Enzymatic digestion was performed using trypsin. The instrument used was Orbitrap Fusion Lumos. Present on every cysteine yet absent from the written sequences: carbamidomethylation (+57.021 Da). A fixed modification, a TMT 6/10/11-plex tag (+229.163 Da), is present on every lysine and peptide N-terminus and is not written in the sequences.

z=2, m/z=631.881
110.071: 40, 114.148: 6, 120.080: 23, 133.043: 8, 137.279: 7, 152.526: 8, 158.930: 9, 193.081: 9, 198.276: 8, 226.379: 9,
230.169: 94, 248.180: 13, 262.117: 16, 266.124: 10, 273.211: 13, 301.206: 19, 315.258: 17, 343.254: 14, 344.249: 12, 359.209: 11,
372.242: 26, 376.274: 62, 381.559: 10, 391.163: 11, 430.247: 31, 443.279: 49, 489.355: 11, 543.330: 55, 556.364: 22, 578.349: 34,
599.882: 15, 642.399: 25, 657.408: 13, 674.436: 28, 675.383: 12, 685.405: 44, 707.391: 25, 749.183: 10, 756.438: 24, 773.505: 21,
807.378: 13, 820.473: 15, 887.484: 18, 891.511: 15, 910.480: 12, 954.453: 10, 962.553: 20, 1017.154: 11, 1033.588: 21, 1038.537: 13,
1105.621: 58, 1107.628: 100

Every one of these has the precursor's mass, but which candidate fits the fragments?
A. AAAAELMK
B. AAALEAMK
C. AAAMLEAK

Result: B, AAALEAMK.

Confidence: 99%
Peak identities: 230.169 is intact tag | 273.211 is a1 | 301.206 is b1 | 344.249 is a2 | 372.242 is b2 | 376.274 is y1 | 443.279 is b3 | 556.364 is b4 | 578.349 is y3 | 657.408 is a5 | 685.405 is b5 | 707.391 is y4 | 756.438 is b6 | 820.473 is y5 | 887.484 is b7 | 891.511 is y6 | 962.553 is y7
Another precursor seems to contribute: EAIVNSCVFVHQTLHQANAR/4 at m/z 631.58, with 430.247 is b2 | 543.330 is b3 | 642.399 is b4 | 910.480 is y8 | 1038.537 is y9